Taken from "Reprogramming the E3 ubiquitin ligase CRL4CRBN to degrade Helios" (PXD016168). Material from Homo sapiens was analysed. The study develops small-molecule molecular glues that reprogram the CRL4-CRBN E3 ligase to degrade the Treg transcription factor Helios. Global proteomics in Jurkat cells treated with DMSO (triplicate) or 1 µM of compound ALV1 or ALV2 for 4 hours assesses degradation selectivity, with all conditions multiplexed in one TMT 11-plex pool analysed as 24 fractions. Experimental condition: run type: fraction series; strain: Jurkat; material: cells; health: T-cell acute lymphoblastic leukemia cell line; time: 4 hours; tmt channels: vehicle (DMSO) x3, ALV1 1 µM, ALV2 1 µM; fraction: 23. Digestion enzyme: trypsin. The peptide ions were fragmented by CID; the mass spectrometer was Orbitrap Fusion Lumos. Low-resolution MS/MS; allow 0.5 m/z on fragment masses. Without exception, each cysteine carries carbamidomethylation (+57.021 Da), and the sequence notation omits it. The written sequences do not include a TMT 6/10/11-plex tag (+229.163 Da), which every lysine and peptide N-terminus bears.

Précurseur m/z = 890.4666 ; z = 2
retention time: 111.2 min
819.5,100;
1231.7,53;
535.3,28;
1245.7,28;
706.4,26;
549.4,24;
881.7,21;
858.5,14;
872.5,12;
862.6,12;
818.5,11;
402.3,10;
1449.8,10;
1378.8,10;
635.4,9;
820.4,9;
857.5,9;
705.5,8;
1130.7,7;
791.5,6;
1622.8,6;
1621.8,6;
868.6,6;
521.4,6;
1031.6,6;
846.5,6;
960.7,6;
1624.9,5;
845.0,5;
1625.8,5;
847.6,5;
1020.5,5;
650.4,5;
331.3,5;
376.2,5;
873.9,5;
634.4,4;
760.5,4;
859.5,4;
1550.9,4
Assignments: 535.3 is y4, 650.4 is y5, 820.4 is y7, 1020.5 is y9, 1231.7 is y11, 1378.8 is y12, 1449.8 is y13, 331.3 is b1, 402.3 is b2, 549.4 is b3, 760.5 is b5, 960.7 is b7, 1031.6 is b8, 1130.7 is b9, 1245.7 is b10, 521.4 is a3, 819.5 is a6, 881.7 is precursor-H2O^2+
Call: TAFPNSIAVDLCSR
Match probability: 0.99
Molecular formula: C74[13C]4H127N20[15N]O24S; Monoisotopic mass: 1778.9188 Da; Error: -0.1 ppm; Backbone bonds with an ion: 8 of 13; Source protein: HEAT repeat-containing protein 3 (HEATR3, Q7Z4Q2); Location: 435-448; Neutral mass: 1778.919 Da